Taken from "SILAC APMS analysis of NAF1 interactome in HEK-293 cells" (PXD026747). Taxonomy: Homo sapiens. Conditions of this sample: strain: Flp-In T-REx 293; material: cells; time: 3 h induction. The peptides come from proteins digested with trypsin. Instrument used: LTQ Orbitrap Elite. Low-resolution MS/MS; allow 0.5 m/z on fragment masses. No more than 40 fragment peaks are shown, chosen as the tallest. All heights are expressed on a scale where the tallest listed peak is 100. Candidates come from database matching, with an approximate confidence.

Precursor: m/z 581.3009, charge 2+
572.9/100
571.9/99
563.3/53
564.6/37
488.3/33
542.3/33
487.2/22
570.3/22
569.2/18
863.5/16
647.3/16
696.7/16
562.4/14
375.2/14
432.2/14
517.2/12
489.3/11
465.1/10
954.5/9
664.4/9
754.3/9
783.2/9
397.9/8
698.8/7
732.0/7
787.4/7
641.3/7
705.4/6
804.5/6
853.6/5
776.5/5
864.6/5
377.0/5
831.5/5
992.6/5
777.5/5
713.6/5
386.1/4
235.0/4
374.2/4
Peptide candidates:
- LGQSESQGPPR[+6.0201] | 99%
Mods: a heavy SILAC label on R11; Calculated mass: 1160.5881 Da; Explained intensity: 30%; Protein match: 26S proteasome non-ATPase regulatory subunit 9 (PSMD9, O00233); Species: Homo sapiens; Order not fixed by the main ion series: L1-Q3, S6-Q7, P9-R11
Marked peaks:
m/z 375.2: y3
m/z 386.1: b4
m/z 432.2: y4
m/z 487.2: a5 or y9-H2O^2
m/z 571.9: p-H2O^2
m/z 647.3: y6
m/z 776.5: y7
m/z 787.4: b8
m/z 863.5: y8
m/z 864.6: y8 13C